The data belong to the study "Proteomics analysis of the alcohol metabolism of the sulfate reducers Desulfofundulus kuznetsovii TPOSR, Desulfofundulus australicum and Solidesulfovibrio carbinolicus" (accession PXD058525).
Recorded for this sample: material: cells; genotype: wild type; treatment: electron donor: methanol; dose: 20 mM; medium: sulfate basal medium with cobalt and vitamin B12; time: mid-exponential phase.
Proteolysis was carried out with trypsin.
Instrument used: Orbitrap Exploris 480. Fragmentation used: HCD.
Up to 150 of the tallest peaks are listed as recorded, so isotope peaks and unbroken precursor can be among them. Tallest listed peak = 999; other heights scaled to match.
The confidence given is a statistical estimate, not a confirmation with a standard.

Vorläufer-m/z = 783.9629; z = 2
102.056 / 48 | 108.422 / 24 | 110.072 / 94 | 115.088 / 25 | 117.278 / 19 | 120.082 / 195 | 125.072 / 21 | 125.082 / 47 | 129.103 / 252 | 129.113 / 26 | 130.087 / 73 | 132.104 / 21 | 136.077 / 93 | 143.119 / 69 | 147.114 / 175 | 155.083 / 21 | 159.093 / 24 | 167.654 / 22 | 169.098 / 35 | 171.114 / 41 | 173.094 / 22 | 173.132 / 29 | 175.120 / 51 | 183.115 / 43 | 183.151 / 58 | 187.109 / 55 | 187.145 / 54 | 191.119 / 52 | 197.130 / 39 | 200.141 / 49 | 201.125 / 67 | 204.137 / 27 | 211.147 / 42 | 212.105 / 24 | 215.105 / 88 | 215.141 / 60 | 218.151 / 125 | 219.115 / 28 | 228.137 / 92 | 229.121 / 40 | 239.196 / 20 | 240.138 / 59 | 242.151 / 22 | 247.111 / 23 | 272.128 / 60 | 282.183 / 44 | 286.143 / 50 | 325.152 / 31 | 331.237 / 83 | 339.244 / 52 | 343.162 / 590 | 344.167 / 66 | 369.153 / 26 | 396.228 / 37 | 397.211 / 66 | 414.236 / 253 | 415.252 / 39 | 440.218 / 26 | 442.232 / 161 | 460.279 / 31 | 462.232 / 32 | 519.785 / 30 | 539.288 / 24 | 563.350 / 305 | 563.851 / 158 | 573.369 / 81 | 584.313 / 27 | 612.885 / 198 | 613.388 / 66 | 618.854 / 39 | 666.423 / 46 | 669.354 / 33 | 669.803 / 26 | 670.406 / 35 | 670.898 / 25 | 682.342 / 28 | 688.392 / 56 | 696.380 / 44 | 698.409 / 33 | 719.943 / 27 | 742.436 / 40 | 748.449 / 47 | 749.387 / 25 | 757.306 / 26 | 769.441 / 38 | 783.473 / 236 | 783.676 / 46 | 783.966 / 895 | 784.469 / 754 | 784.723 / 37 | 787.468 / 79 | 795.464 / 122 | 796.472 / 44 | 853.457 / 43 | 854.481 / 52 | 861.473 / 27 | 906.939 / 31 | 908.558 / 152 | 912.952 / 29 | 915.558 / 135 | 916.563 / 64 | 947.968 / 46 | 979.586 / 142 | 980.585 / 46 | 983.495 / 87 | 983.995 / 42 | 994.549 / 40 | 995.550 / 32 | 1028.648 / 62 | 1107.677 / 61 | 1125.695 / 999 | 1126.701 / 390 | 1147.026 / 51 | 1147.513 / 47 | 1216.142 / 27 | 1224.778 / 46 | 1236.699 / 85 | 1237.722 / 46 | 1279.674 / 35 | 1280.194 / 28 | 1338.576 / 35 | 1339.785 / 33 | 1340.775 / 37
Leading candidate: AGVDVPIKVDLELAK
Conf.: confident, 99%
Competing matches: none
Chemical formula: C71H123N17O22 | Calculated mass: 1565.9029 Da | Bonds covered: 14 of 14 | Source protein: nitrite reductase (cytochrome; ammonia-forming) (C3Y92_17155, A0A4P6HQ15) | Position in protein: 446-460 | Residues whose order the peaks leave open: none
Matched peaks: immonium E (102.06), y1-H2O (129.10), y1-NH3 (130.09), y1 (147.11), int(PI-CO) (183.15), int(VD-CO) (187.11), int(VP) (197.13), a3 (200.14), y2-NH3 (201.13), int(PI) (211.15), int(VD) (215.11), y2 (218.15), b3 (228.14), int(DL) (229.12), int(GVD) (272.13), b4-H2O (325.15), y3 (331.24), int(PIK) (339.24), b4 (343.16), b4 isotope (344.17), a5 (414.24), b5 (442.23), y4 (460.28), b6 (539.29), y10^2 (563.35), y10^2 isotope (563.85), y5 (573.37), y11^2 (612.89), y11^2 isotope (613.39), b12^2 (618.85), int(PIKVDL) (666.42), y12^2 (670.41), y6 (688.39), y13^2 (719.94), y14^2 (748.45), y7-H2O (769.44), p^2 (783.97), p^2 isotope (784.47), y7 (787.47), y8 (915.56), y8 isotope (916.56), b10 (994.55), b10 isotope (995.55), y9 (1028.65), y10-H2O (1107.68), y10 (1125.70), y10 isotope (1126.70), y11 (1224.78), b12 (1236.70), y12 (1339.79)